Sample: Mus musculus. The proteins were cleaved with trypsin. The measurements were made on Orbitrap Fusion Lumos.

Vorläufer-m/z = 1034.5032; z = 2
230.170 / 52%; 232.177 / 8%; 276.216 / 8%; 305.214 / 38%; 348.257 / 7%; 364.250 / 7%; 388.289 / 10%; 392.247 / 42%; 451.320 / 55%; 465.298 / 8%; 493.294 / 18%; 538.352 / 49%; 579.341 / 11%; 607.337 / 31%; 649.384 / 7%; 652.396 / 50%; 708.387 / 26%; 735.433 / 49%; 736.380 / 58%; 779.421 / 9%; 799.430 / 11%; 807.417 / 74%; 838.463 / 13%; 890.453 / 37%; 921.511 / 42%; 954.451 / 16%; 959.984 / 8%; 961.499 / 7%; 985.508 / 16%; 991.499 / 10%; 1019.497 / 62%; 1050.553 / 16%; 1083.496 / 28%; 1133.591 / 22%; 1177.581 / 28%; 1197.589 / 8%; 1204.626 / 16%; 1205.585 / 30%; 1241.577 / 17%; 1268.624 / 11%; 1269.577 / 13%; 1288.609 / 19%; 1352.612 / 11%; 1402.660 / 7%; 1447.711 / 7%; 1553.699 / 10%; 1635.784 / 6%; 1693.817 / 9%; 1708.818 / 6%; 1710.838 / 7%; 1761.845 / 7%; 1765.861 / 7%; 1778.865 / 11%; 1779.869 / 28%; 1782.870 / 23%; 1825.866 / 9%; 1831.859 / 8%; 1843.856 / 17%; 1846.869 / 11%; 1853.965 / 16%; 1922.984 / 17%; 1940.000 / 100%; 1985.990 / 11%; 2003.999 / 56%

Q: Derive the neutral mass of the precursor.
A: Mass (neutral) 2066.992 Da, computed as (m/z − 1.00728) × 2.

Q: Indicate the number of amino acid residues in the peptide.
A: Number of residues: 12.

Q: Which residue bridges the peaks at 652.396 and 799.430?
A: Subtraction gives 147.034, which matches the residue mass of methionine (M) with oxidation (147.035).

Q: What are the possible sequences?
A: (+304.21)-STNEAM(+15.99)EWM(+15.99)NSK(+304.21) - 99%

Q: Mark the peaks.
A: whole tag (305.214); a1 (364.250); b1 (392.247); y1 (451.320); a2 (465.298); b2 (493.294); y2 (538.352); a3 (579.341); b3 (607.337); y3 (652.396); a4 (708.387); y4-64 (735.433); b4 (736.380); a5 (779.421); y4 (799.430); b5 (807.417); b6-64 (890.453); y5-64 (921.511); b6 (954.451); y5 (985.508); b7-64 (1019.497); y6-64 (1050.553); b7 (1083.496); y7-64 (1197.589); a8 (1241.577); y8-64 (1268.624); b8 (1269.577); b9-64 (1352.612)

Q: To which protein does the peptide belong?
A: Heat shock 70 kDa protein 4 (Hspa4, Q61316), residues 738 to 749.